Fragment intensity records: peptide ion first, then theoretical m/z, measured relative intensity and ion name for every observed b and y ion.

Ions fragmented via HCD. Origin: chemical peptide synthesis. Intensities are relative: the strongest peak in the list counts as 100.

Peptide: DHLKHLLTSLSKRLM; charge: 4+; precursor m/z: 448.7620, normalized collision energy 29
pk 150.058 15 = y(1); pk 253.093 69 = b(2)
pk 316.169 15 = b(5)^2; pk 317.689 23 = y(5)^2
pk 366.177 31 = b(3); pk 372.711 31 = b(6)^2
pk 417.747 15 = y(7)^2; pk 419.243 23 = y(3)
pk 429.253 23 = b(7)^2; pk 433.592 77 = y(11)^3
pk 468.271 54 = y(8)^2; pk 476.290 15 = y(12)^3
pk 494.272 15 = b(4); pk 513.985 54 = y(13)^3
pk 523.293 31 = b(9)^2; pk 524.813 100 = y(9)^2
pk 547.338 23 = y(4); pk 548.330 23 = b(14)^3
pk 581.355 62 = y(10)^2; pk 634.370 54 = y(5)
pk 649.884 31 = y(11)^2; pk 834.487 8 = y(7)

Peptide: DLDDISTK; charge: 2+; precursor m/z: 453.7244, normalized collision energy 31
pk 147.113 13 = y(1); pk 229.118 18 = b(2)
pk 248.160 22 = y(2); pk 335.193 38 = y(3)
pk 344.145 12 = b(3); pk 448.277 24 = y(4)
pk 459.172 2 = b(4); pk 563.304 23 = y(5)
pk 678.330 100 = y(6); pk 791.415 2 = y(7)

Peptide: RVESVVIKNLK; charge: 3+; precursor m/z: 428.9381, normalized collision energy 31
pk 147.113 36 = y(1); pk 256.177 3 = b(2)
pk 260.197 8 = y(2); pk 308.213 12 = y(5)^2
pk 335.698 1 = b(6)^2; pk 357.747 15 = y(6)^2
pk 374.240 28 = y(3); pk 385.219 17 = b(3)
pk 407.281 2 = y(7)^2; pk 472.251 72 = b(4)
pk 502.335 43 = y(4); pk 513.309 10 = b(9)^2
pk 569.851 4 = b(10)^2; pk 571.320 100 = b(5)
pk 615.419 58 = y(5); pk 670.388 38 = b(6)
pk 714.487 25 = y(6); pk 783.472 9 = b(7)
pk 911.567 2 = b(8)

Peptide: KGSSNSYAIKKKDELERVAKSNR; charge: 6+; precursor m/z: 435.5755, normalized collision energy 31
pk 137.081 13 = b(3)^2; pk 175.119 25 = y(1)
pk 186.124 7 = b(2); pk 188.601 1 = y(3)^2
pk 237.619 1 = b(5)^2; pk 273.156 9 = b(3)
pk 277.503 1 = y(7)^3; pk 281.135 3 = b(6)^2
pk 289.162 5 = y(2); pk 358.212 5 = y(9)^3
pk 360.188 24 = b(4); pk 376.194 17 = y(3)
pk 401.226 5 = y(10)^3; pk 415.751 9 = y(7)^2
pk 439.569 7 = y(11)^3; pk 474.231 20 = b(5)
pk 480.273 20 = y(8)^2; pk 482.267 14 = y(12)^3
pk 504.289 7 = y(4); pk 524.965 37 = y(13)^3
pk 536.815 26 = y(9)^2; pk 561.263 21 = b(6)
pk 567.664 100 = y(14)^3; pk 575.326 5 = y(5)
pk 601.336 30 = y(10)^2; pk 605.358 26 = y(15)^3
pk 629.037 34 = y(16)^3; pk 658.849 33 = y(11)^2
pk 674.394 3 = y(6); pk 683.392 4 = y(17)^3
pk 712.403 1 = y(18)^3; pk 722.897 36 = y(12)^2
pk 779.428 1 = y(20)^3; pk 786.944 28 = y(13)^2
pk 850.992 5 = y(14)^2

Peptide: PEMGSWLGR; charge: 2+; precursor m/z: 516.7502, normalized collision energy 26
pk 175.119 2 = y(1); pk 227.103 62 = b(2)
pk 232.140 6 = y(2); pk 345.224 4 = y(3)
pk 358.143 10 = b(3); pk 415.165 2 = b(4)
pk 502.197 2 = b(5); pk 531.304 8 = y(4)
pk 618.336 8 = y(5); pk 675.357 40 = y(6)
pk 806.398 100 = y(7); pk 935.440 36 = y(8)

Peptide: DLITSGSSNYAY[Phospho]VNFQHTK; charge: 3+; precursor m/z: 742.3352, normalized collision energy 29
pk 147.113 6 = y(1); pk 229.118 100 = b(2)
pk 248.160 7 = y(2); pk 342.202 15 = b(3)
pk 443.250 6 = b(4); pk 660.346 17 = y(5)
pk 732.819 9 = y(11)^2; pk 774.389 22 = y(6)
pk 776.335 16 = y(12)^2; pk 848.362 18 = y(14)^2
pk 873.458 30 = y(7); pk 891.878 46 = y(15)^2
pk 942.402 82 = y(16)^2; pk 998.944 15 = y(17)^2
pk 1116.487 30 = y(8); pk 1187.525 47 = y(9)
pk 1350.588 15 = y(10)

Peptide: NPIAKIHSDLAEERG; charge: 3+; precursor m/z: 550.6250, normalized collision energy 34
pk 212.103 13 = b(2); pk 232.140 17 = y(2)
pk 325.187 17 = b(3); pk 361.183 35 = y(3)
pk 490.226 26 = y(4); pk 507.236 52 = y(9)^2
pk 561.263 48 = y(5); pk 563.778 17 = y(10)^2
pk 627.826 26 = y(11)^2; pk 663.344 100 = y(12)^2
pk 674.347 39 = y(6); pk 719.886 48 = y(13)^2
pk 768.412 17 = y(14)^2; pk 789.374 26 = y(7)
pk 876.406 61 = y(8); pk 1013.465 43 = y(9)
pk 1126.549 13 = y(10)

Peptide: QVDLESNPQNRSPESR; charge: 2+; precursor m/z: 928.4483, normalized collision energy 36
pk 175.119 18 = y(1); pk 228.134 5 = b(2)
pk 262.151 59 = y(2); pk 343.161 13 = b(3)
pk 456.245 5 = b(4); pk 488.246 18 = y(4)
pk 535.771 18 = y(9)^2; pk 575.278 21 = y(5)
pk 636.308 41 = y(11)^2; pk 757.371 100 = y(13)^2
pk 814.885 8 = y(14)^2; pk 1011.474 5 = b(9)
pk 1594.746 5 = b(14)

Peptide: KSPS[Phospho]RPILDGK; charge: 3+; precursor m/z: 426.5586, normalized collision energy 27
pk 147.113 24 = y(1); pk 157.097 4 = b(3)^2
pk 204.134 100 = y(2); pk 216.134 12 = b(2)
pk 318.647 4 = b(5)^2; pk 319.161 6 = y(3)
pk 399.745 4 = y(7)^2; pk 432.245 7 = y(4)
pk 537.771 8 = b(9)^2; pk 566.282 6 = b(10)^2
pk 575.287 18 = y(10)^2; pk 642.382 14 = y(6)

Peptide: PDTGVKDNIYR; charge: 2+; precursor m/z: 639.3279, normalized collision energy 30
pk 175.119 12 = y(1); pk 213.087 19 = b(2)
pk 314.135 10 = b(3); pk 338.182 5 = y(2)
pk 371.156 10 = b(4); pk 404.719 6 = y(6)^2
pk 454.253 2 = y(7)^2; pk 470.225 7 = b(5)
pk 482.764 7 = y(8)^2; pk 533.288 100 = y(9)^2
pk 565.309 20 = y(4); pk 590.801 28 = y(10)^2
pk 598.320 4 = b(6); pk 680.336 26 = y(5)
pk 713.346 4 = b(7); pk 808.431 44 = y(6)
pk 907.500 11 = y(7); pk 940.473 2 = b(9)
pk 964.521 19 = y(8); pk 1065.569 16 = y(9)
pk 1103.537 3 = b(10); pk 1180.596 11 = y(10)

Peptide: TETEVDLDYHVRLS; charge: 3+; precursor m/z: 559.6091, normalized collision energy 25
pk 106.050 1 = y(1); pk 219.134 3 = y(2)
pk 231.098 49 = b(2); pk 306.185 2 = y(5)^2
pk 332.145 4 = b(3); pk 375.235 6 = y(3)
pk 387.716 11 = y(6)^2; pk 445.230 2 = y(7)^2
pk 461.188 2 = b(4); pk 474.303 5 = y(4)
pk 501.772 8 = y(8)^2; pk 559.285 36 = y(9)^2
pk 608.820 27 = y(10)^2; pk 611.362 5 = y(5)
pk 673.341 16 = y(11)^2; pk 723.865 100 = y(12)^2
pk 774.426 3 = y(6); pk 788.386 5 = y(13)^2
pk 889.453 4 = y(7); pk 1002.537 2 = y(8)
pk 1117.564 3 = y(9); pk 1216.632 2 = y(10)

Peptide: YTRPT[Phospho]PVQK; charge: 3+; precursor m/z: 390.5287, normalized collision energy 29
pk 147.113 100 = y(1); pk 275.171 48 = y(2)
pk 374.240 14 = y(3); pk 421.219 36 = b(3)
pk 453.234 13 = y(7)^2; pk 471.293 100 = y(4)
pk 503.758 94 = y(8)^2

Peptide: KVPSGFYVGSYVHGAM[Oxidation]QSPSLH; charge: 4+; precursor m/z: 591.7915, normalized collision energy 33
pk 156.077 100 = y(1); pk 227.126 3 = y(4)^2
pk 228.171 5 = b(2); pk 235.142 13 = b(5)^2
pk 269.161 13 = y(2); pk 356.193 4 = y(3)
pk 408.189 2 = y(7)^2; pk 439.742 1 = b(8)^2
pk 453.246 29 = y(4); pk 469.277 10 = b(5)
pk 517.265 2 = b(15)^3; pk 540.278 8 = y(5)
pk 540.748 21 = y(10)^2; pk 590.282 6 = y(11)^2
pk 616.345 43 = b(6); pk 668.336 2 = y(6)
pk 671.814 4 = y(12)^2; pk 715.330 8 = y(13)^2
pk 743.841 42 = y(14)^2; pk 779.409 35 = b(7)
pk 793.375 9 = y(15)^2; pk 815.372 2 = y(7)
pk 874.907 2 = y(16)^2; pk 878.477 1 = b(8)
pk 886.409 2 = y(8); pk 943.430 10 = y(9)
pk 1080.489 6 = y(10)

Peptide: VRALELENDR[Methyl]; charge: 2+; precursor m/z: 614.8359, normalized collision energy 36
pk 189.135 100 = y(1); pk 256.177 18 = b(2)
pk 304.162 4 = y(2); pk 327.214 5 = b(3)
pk 418.204 23 = y(3); pk 440.298 8 = b(4)
pk 547.247 13 = y(4); pk 565.302 11 = y(9)^2
pk 569.341 33 = b(5); pk 660.331 37 = y(5)
pk 682.425 14 = b(6); pk 789.374 33 = y(6)
pk 811.467 30 = b(7); pk 902.458 26 = y(7)
pk 925.510 12 = b(8); pk 973.495 74 = y(8)
pk 1040.537 70 = b(9)